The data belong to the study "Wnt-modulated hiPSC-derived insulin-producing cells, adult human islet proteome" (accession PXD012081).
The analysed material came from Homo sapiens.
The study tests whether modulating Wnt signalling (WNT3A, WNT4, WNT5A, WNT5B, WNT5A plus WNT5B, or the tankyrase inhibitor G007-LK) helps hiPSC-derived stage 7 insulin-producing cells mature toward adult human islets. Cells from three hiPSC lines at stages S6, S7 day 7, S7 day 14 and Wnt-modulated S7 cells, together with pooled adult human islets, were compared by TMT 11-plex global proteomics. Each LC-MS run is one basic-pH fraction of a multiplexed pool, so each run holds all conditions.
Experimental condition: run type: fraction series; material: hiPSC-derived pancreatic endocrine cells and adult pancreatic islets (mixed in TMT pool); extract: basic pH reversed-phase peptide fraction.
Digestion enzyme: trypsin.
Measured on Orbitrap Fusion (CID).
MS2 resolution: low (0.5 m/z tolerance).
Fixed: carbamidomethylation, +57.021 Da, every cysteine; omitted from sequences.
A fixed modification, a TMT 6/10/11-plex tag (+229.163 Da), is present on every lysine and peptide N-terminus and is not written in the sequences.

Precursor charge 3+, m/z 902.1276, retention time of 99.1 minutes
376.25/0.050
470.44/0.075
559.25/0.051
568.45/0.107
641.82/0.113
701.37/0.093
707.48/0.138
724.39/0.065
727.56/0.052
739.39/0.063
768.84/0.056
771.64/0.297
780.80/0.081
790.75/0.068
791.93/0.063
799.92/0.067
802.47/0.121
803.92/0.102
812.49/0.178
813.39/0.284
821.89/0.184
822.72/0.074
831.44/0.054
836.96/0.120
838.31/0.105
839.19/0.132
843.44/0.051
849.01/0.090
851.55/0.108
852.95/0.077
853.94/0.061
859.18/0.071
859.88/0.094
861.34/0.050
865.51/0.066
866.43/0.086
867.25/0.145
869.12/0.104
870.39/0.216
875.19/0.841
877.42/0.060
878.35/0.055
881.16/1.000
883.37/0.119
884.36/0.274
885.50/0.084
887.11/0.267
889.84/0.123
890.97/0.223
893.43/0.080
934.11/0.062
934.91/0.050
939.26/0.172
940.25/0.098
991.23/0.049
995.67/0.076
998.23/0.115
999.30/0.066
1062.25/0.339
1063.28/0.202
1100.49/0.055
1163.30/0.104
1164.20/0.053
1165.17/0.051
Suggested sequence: EQTLHTPVM(+15.99)MQTPQLTSTIM(+15.99)R
Estimated probability: 0.85
Next best: EQTLHTPVMM(+15.99)QTPQLTSTIM(+15.99)R [0.15]
Calculated monoisotopic mass: 2703.3597 Da; Error: +0.5 ppm; Matched intensity: 26%; Precursor neutral mass: 2703.361 Da
Explained peaks, taking the likeliest candidate:
| m/z | ion |
|---|---|
| 641.82 | b9^2 |
| 701.37 | b4 |
| 707.48 | b10^2 |
| 771.64 | b11^2 |
| 821.89 | b12^2 |
| 838.31 | b5 |
| 870.39 | b13^2 |
| 883.37 | y15^2 |
| 939.26 | b6 |
| 940.25 | b6 isotope |
| 1062.25 | y9 |
| 1063.28 | y9 isotope |
| 1163.30 | y10 |
| 1164.20 | y10 isotope |